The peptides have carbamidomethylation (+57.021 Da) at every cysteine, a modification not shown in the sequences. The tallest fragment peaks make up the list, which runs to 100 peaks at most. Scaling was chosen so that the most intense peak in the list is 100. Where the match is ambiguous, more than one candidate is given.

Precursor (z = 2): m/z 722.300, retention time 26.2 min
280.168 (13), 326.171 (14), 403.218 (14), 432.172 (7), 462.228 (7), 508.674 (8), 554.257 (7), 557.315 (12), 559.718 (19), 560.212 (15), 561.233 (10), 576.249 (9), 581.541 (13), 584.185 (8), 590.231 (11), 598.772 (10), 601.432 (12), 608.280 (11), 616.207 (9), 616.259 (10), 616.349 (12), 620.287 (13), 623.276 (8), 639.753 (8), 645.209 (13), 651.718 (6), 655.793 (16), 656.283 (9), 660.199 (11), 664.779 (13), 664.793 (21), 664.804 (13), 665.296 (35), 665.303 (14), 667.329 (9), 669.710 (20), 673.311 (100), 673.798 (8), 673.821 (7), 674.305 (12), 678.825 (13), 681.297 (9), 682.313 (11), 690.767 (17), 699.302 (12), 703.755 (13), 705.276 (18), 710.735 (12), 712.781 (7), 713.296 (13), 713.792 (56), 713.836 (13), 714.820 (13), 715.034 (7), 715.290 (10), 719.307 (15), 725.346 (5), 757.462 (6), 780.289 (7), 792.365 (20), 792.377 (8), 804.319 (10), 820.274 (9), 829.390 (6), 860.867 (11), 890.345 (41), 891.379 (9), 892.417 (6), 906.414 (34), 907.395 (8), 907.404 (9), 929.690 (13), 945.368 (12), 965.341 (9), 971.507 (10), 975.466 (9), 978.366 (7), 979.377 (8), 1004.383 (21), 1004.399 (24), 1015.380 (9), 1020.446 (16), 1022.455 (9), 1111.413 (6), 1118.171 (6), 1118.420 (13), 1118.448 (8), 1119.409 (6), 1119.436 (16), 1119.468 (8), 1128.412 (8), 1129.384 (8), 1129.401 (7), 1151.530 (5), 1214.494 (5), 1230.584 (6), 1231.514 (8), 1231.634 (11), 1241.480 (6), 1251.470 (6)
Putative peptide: DPLNNSGGFES(+79.97)AR
Estimated confidence: 50%
Alternative assignments: DPLNNS(+79.97)GGFESAR (confidence 40%)
From protein: Sestrin-2 (SESN2, P58004)
Residues: 244-256
Taxon: Homo sapiens
Precursor neutral mass: 1442.585 Da
Matched peaks for the first candidate:
b3 326.171
b5 554.257
y10++ 559.718
y11++ 616.259
b6-H2O 623.276
y12++ 664.779
p-H3PO4++ 673.311
p-H2O++ 713.296
p-NH3++ 713.792
y8-H3PO4 792.365
y8 890.345
y9-H3PO4 906.414
y9 1004.383
y10-H3PO4 1020.446
y10 1118.420
y11-NH3 1214.494
y12-H3PO4 1230.584
y11 1231.514
b12-H2O 1251.470

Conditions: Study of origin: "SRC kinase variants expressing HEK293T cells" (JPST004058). In terms of species, the sample is from Homo sapiens. Sample conditions: strain: HEK293T; material: cell lysate; extract: TiO2 phosphopeptide enrichment; genotype: GFP only (control). Proteins were cut into peptides with trypsin.